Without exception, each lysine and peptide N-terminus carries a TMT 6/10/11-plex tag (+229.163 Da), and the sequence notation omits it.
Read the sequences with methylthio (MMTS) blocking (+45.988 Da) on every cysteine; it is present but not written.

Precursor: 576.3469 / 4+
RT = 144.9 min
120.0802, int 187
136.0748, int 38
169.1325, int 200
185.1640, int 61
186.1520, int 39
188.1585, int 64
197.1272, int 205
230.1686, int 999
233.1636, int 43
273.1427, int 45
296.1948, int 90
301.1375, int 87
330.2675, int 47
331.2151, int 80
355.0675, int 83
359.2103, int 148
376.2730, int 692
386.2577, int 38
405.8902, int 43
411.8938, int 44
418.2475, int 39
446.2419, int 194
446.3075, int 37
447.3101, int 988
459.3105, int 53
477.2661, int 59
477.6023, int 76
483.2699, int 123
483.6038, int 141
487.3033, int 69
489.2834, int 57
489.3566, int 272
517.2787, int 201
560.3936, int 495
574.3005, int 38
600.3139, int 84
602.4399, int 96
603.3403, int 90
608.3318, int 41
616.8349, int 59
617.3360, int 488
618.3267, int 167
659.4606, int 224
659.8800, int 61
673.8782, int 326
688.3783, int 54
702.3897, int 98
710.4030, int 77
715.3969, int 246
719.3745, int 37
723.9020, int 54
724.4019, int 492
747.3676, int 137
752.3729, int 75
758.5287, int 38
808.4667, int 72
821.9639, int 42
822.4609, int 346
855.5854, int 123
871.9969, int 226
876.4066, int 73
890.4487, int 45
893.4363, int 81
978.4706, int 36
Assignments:
376.2730 → y1+ +K
447.3101 → y2+ +A
560.3936 → y3+ +L
659.4606 → y4+ +V
758.5287 → y5+ +V
855.5854 → y6+ +P
359.2103 → b1+ +E
446.2419 → b2+ +S
517.2787 → b3+ +A
618.3267 → b4+ +T
747.3676 → b5+ +E
876.4066 → b6+ +E
617.3360 → b7++ +K
673.8782 → b8++ +L
724.4019 → b9++ +T
822.4609 → b11++ +PV
871.9969 → b12++ +V
600.3139 → b4-H2O+
608.3318 → b7-H2O++
715.3969 → b9-H2O++
331.2151 → a1+
418.2475 → a2+
489.2834 → a3+
719.3745 → a5+
169.1325 → internal PV-CO
197.1272 → internal PV
296.1948 → internal PVV
459.3105 → internal EK-CO
487.3033 → internal EK
230.1686 → whole tag
Hits:
1) ESATEEKLTPVVLAK: 0.99
Mods: only the fixed ones
Chemical formula: C95[13C]12H183N20[15N]3O31
Calculated mass: 2301.3764 Da
Error: -7.8 ppm
Explained intensity: 75%
Cleavages seen: 14 of 14
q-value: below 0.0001
Order not shown by the fragments: none

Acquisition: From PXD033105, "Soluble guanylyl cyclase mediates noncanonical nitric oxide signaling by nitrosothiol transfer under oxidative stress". Organisms in this study: Mus musculus and Rattus norvegicus. Protein digestion was performed with trypsin. Acquisition instrument: Q Exactive HF.